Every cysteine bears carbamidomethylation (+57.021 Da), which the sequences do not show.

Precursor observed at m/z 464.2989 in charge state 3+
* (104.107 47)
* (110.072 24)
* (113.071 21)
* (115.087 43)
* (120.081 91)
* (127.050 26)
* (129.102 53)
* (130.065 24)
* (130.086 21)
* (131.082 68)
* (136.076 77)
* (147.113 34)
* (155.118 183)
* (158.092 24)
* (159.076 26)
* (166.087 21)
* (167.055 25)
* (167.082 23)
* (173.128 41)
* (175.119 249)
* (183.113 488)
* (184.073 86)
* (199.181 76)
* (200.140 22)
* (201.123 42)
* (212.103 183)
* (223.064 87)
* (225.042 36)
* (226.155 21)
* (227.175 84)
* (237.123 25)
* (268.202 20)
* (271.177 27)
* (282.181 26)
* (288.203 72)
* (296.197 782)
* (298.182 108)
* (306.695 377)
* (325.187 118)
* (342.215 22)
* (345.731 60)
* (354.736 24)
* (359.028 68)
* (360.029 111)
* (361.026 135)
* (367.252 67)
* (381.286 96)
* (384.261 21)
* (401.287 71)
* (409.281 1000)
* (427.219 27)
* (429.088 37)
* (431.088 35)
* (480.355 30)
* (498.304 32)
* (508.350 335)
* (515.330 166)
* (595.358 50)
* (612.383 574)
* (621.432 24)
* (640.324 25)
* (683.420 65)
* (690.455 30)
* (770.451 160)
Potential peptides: unidentified

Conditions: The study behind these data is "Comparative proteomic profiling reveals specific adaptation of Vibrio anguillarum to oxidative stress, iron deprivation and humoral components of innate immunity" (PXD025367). Recorded for this sample: organism: Vibrio anguillarum. Proteins were digested with trypsin. The measurements used Q Exactive as the mass spectrometer and HCD for fragmentation.